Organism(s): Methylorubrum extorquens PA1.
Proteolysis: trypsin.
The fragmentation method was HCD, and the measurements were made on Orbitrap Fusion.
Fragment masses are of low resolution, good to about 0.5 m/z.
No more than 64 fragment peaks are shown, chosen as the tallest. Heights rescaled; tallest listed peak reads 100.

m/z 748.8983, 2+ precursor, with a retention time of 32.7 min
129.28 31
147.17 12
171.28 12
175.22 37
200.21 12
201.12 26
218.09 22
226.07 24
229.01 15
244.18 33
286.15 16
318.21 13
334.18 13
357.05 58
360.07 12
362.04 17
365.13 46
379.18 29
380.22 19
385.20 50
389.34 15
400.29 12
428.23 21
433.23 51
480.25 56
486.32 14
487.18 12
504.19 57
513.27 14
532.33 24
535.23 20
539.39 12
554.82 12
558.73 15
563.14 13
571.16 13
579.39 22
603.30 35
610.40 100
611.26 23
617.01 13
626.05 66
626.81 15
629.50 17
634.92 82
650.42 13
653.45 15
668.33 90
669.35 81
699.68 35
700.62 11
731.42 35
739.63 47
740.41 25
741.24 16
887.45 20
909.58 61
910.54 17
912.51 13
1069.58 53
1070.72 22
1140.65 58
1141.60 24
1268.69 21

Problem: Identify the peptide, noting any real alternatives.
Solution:
1) VEQAC(+57.02)GLEPKPLR, secure

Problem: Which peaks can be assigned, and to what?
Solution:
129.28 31 unassigned
147.17 12 unassigned
171.28 12 unassigned
175.22 37 y1
200.21 12 unassigned
201.12 26 a2
218.09 22 unassigned
226.07 24 unassigned
229.01 15 b2
244.18 33 unassigned
286.15 16 unassigned
318.21 13 unassigned
334.18 13 unassigned
357.05 58 b3
360.07 12 unassigned
362.04 17 unassigned
365.13 46 unassigned
379.18 29 unassigned
380.22 19 unassigned
385.20 50 y3
389.34 15 unassigned
400.29 12 a4
428.23 21 b4
433.23 51 unassigned
480.25 56 unassigned
486.32 14 unassigned
487.18 12 unassigned
504.19 57 unassigned
513.27 14 y4
532.33 24 unassigned
535.23 20 y9++
539.39 12 unassigned
554.82 12 unassigned
558.73 15 unassigned
563.14 13 unassigned
571.16 13 b5-NH3 or y10++
579.39 22 unassigned
603.30 35 unassigned
610.40 100 y5
611.26 23 y5 isotope
617.01 13 unassigned
626.05 66 unassigned
626.81 15 unassigned
629.50 17 unassigned
634.92 82 y11++
650.42 13 unassigned
653.45 15 unassigned
668.33 90 unassigned
669.35 81 unassigned
699.68 35 y12++
700.62 11 unassigned
731.42 35 unassigned
739.63 47 unassigned
740.41 25 unassigned
741.24 16 unassigned
887.45 20 b8
909.58 61 y8
910.54 17 y8 isotope
912.51 13 unassigned
1069.58 53 y9
1070.72 22 y9 isotope
1140.65 58 y10
1141.60 24 y10 isotope
1268.69 21 y11

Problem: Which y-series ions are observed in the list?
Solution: y1, y3, y4, y5, y8, y9, y10, y11 and y12.